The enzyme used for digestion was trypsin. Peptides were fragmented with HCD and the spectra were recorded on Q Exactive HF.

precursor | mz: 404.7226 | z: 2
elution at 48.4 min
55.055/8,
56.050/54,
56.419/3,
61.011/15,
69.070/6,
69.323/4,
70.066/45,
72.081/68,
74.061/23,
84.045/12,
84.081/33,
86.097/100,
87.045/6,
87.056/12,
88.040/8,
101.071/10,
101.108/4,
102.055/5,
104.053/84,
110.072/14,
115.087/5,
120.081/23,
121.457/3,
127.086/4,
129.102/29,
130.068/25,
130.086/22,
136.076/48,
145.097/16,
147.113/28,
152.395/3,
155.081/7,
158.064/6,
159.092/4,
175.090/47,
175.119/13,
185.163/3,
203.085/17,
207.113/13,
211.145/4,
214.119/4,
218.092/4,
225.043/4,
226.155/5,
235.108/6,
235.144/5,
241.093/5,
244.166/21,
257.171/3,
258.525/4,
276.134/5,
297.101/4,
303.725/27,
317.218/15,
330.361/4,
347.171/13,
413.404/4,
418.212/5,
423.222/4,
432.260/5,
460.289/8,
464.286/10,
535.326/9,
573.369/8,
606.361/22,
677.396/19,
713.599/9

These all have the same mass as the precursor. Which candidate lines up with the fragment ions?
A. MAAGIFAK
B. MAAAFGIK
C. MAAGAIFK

It's B: MAAAFGIK.

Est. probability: 99%
Peak labels: y1 at 147.113 | y3 at 317.218 | y4 at 464.286 | y5 at 535.326 | y6 at 606.361 | y7 at 677.396 | b2 at 203.085 | y1-H2O at 129.102 | y1-NH3 at 130.086 | a2 at 175.090 | int. AAA at 214.119 | int. AFG at 276.134 | int. AAFG at 347.171 | immonium K-NH3 at 84.081 | immonium L/I at 86.097 | immonium K at 101.108 | immonium M at 104.053 | immonium F at 120.081